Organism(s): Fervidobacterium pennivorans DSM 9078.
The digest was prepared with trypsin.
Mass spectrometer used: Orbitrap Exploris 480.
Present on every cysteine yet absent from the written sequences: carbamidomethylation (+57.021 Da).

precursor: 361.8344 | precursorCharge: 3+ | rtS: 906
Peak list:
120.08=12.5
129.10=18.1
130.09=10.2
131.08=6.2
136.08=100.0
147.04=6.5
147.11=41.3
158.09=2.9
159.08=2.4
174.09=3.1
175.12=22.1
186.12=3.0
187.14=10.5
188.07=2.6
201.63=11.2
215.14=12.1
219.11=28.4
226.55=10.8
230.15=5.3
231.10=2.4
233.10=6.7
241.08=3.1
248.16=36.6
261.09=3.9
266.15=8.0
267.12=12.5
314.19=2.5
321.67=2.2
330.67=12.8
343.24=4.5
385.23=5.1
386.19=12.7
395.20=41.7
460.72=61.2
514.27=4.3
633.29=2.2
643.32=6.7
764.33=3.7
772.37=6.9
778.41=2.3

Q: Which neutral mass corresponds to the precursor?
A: Take the m/z, subtract 1.00728, multiply what remains by 3, and you get 1082.481 Da.

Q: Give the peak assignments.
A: 175.12 y1 +R, 201.63 y3 2+ +AR, 266.15 y4 2+ +E, 330.67 y5 2+ +E, 395.20 y6 2+ +E, 460.72 y7 2+ +M, 158.09 y1-NH3, 314.19 y2-NH3, 385.23 y3-NH3, 514.27 y4-NH3, 643.32 y5-NH3, 386.19 y6-H2O 2+, 267.12 a2, 233.10 int. ME-CO, 261.09 int. ME, 136.08 imm. Y

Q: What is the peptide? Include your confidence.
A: YMEEEARR
Chance of being right: 99%

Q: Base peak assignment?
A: Identity of m/z 136.08: imm. Y - the immonium ion of tyrosine.